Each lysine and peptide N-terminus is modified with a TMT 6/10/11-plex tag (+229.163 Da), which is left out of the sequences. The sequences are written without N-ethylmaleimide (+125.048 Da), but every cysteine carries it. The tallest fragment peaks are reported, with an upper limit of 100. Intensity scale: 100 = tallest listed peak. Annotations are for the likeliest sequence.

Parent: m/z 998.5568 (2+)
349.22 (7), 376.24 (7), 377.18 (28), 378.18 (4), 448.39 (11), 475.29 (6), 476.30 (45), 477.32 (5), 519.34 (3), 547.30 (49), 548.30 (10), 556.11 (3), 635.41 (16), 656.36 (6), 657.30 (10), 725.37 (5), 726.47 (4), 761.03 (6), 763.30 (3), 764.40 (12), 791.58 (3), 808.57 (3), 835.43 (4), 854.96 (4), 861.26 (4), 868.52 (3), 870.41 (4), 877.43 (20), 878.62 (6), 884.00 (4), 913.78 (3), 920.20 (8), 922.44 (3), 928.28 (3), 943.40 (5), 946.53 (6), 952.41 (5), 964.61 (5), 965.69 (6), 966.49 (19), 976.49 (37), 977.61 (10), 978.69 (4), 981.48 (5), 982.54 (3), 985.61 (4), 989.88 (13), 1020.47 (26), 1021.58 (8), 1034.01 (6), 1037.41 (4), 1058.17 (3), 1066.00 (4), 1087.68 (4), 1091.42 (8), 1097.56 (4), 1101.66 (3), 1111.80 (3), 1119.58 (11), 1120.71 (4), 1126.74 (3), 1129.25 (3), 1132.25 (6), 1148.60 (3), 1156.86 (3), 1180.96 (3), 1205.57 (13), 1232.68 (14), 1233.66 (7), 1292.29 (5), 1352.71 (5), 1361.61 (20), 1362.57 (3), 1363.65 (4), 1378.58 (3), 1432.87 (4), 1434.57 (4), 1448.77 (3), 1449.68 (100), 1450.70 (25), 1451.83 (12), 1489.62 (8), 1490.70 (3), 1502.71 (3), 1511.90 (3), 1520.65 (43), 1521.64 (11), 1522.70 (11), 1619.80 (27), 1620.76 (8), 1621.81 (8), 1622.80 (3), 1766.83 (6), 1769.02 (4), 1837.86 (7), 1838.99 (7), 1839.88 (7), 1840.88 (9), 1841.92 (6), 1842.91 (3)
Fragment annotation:
mz,ion
376.24,y(1) +K
635.41,y(3) +QM
764.40,y(4) +E
877.43,y(5) +I
976.49,y(6) +V
1205.57,y(8) +ND
1352.71,y(9) +F
1449.68,y(10) +P
725.37,y(10)^2+
1520.65,y(11) +A
1619.80,y(12) +V
377.18,b(1) +F
476.30,b(2) +V
547.30,b(3) +A
1020.47,b(7)
1119.58,b(8) +V
1232.68,b(9) +I
1361.61,b(10) +E
1489.62,b(11) +Q
1502.71,y(11)-H2O
349.22,a(1)
448.39,a(2)
519.34,a(3)
378.18,b(1) isotope
477.32,b(2) isotope
548.30,b(3) isotope
878.62,y(5) isotope
977.61,y(6) isotope
1021.58,b(7) isotope
1120.71,b(8) isotope
1233.66,b(9) isotope
1362.57,b(10) isotope
1450.70,y(10) isotope
1490.70,b(11) isotope
1521.64,y(11) isotope
Peptide: FVAPFNDVIEQMK
ID confidence: very high, 99%
Not ruled out: -
PTMs: only the fixed ones
Formula: C87[13C]8H148N18[15N]2O24S
Calculated monoisotopic mass: 1995.0905 Da
Intensity explained: 65%
Bond coverage: 11 of 12
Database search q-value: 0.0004

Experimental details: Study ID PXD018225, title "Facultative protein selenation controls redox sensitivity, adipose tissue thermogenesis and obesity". This one is from Mus musculus. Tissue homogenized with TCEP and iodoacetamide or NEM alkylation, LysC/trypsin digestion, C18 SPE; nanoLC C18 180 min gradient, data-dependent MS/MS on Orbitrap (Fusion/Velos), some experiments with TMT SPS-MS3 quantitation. Peptides were produced with trypsin as the protease. Fragmentation was carried out by CID, with LTQ Orbitrap Velos as the instrument. Fragment tolerance: 0.5 m/z.